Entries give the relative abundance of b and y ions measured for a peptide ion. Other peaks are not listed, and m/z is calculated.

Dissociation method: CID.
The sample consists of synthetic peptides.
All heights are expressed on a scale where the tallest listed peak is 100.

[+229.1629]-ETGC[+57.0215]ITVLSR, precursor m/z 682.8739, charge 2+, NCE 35
262.151 6 y2
359.213 51 b1
375.235 10 y3
424.737 2 y7 2+
460.260 17 b2
474.303 11 y4
517.282 18 b3
575.351 20 y5
688.435 11 y6
790.397 38 b5
848.466 16 y7
891.444 57 b6
905.487 44 y8
990.513 64 b7
1006.535 100 y9
1103.597 38 b8
1190.629 30 b9

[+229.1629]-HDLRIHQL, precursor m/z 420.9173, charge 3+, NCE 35
260.160 1 y2
333.706 3 y5 2+
390.248 100 y6 2+
482.256 47 b2
501.296 14 b6 2+
565.325 4 b7 2+

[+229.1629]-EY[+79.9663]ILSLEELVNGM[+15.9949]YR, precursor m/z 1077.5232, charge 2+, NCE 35
338.182 2 y2
359.213 5 b1
485.218 1 y3
542.239 12 y4
563.763 2 y9 2+
602.242 9 b2
620.306 4 y10 2+
656.282 12 y5
663.822 2 y11 2+
715.327 19 b3
720.364 4 y12 2+
755.350 6 y6
776.906 3 y13 2+
828.411 26 b4
868.435 17 y7
898.420 10 y14 2+
915.443 11 b5
997.477 63 y8
1028.527 100 b6
1126.520 15 y9
1157.569 24 b7
1239.604 10 y10
1286.612 25 b8
1326.636 11 y11
1399.696 18 b9
1439.720 8 y12
1498.764 29 b10
1552.804 4 y13
1612.807 7 b11
1669.829 1 b12
1795.834 2 y14
1979.927 4 b14

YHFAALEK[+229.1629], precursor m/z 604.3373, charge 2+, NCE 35
301.130 63 b2
376.276 30 y1
448.198 43 b3
505.318 50 y2
519.235 20 b4
522.806 14 y7 2+
590.272 38 b5
618.402 47 y3
689.440 39 y4
703.356 41 b6
760.477 52 y5
832.399 24 b7
907.545 100 y6

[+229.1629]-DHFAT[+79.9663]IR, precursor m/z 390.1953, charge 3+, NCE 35
175.119 8 y1
241.632 29 b2 2+
288.203 52 y2
315.166 27 b3 2+
344.165 57 y5 2+
345.197 19 b1
350.684 16 b4 2+
412.694 4 y6 2+
441.191 3 b5 2+
469.217 7 y3
482.256 100 b2
540.254 23 y4
629.324 1 b3
687.323 9 y5

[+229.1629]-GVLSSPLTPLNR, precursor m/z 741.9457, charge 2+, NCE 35
287.192 16 b1
289.162 3 y2
386.260 37 b2
402.246 3 y3
499.344 66 b3
586.376 47 b4
598.854 3 y11 2+
600.346 16 y5
673.408 50 b5
713.430 34 y6
810.483 45 y7
883.545 26 b7
897.515 50 y8
984.593 100 b8
1097.631 42 y10
1194.729 5 b10
1196.700 11 y11
1308.772 18 b11

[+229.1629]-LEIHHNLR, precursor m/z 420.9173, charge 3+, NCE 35
175.119 7 y1
270.156 63 y4 2+
288.203 8 y2
338.686 38 y5 2+
343.254 11 b1
361.724 17 b4 2+
395.228 66 y6 2+
402.246 45 y3
430.253 9 b5 2+
459.749 1 y7 2+
472.297 85 b2
487.274 17 b6 2+
539.305 100 y4
543.817 12 b7 2+
585.381 55 b3
676.364 4 y5
722.440 35 b4

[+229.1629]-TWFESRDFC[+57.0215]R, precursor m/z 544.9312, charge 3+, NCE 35
175.119 2 y1
420.693 100 y6 2+
482.218 11 y3
517.297 5 b2
518.774 4 b6 2+
576.288 17 b7 2+
597.245 6 y4
649.822 4 b8 2+
651.788 3 y9 2+
664.366 6 b3
729.837 7 b9 2+
793.408 33 b4

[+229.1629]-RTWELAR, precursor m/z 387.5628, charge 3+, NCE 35
175.119 45 y1
180.124 4 y3 2+
193.639 13 b1 2+
244.645 10 y4 2+
246.156 21 y2
337.685 6 y5 2+
359.240 77 y3
388.208 2 y6 2+
401.724 43 b4 2+
458.266 41 b5 2+
487.319 4 b2
488.283 47 y4
493.785 100 b6 2+
673.398 1 b3
674.362 14 y5
775.410 5 y6
802.441 2 b4
915.525 2 b5

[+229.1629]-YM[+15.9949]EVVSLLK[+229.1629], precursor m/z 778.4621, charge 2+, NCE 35
376.276 75 y1
393.234 25 b1
489.360 75 y2
602.444 25 y3
669.312 50 b3
689.476 100 y4
768.380 25 b4
788.544 50 y5
867.448 50 b5
887.613 50 y6
1180.649 50 b8

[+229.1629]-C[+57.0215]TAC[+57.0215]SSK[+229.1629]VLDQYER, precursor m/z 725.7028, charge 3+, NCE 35
390.201 3 b1
491.249 2 b2
562.286 2 b3
595.283 34 y4
627.323 12 b7 2+
640.364 2 y8 2+
676.857 9 b8 2+
683.880 3 y9 2+
710.310 5 y5
733.399 4 b9 2+
790.912 100 b10 2+
807.411 4 y11 2+
809.348 1 b5
823.394 3 y6
842.930 5 y12 2+
854.942 11 b11 2+
893.454 8 y13 2+
922.463 5 y7
936.473 7 b12 2+
1000.995 23 b13 2+